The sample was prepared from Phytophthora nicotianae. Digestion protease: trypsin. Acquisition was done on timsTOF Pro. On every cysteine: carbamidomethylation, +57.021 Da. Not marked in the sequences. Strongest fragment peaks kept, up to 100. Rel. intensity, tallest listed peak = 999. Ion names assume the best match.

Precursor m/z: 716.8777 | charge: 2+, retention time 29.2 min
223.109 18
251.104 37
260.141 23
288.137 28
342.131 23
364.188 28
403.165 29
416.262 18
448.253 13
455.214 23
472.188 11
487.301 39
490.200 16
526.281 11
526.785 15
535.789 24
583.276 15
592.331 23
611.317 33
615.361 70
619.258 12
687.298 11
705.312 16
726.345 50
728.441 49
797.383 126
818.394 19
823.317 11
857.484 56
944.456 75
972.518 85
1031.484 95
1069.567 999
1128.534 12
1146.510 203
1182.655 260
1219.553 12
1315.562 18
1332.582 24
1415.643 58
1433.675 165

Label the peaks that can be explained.
416.262 y3, 487.301 y4, 615.361 y5, 728.441 y6, 857.484 y7, 972.518 y8, 1069.567 y9, 1182.655 y10, 251.104 b2, 364.188 b3, 705.312 b6, 818.394 b7, 526.281 y9-H2O(2+), 687.298 b6-H2O, 223.109 a2, 342.131 internal PDE, 455.214 internal LPDE, 583.276 internal PDEIQ

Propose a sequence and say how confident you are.
SYLPDEIQAIQR
Certainty: 0.99

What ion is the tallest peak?
For m/z 1069.567, the assignment is y9: the last 9 residues (PDEIQAIQR), charge 1+.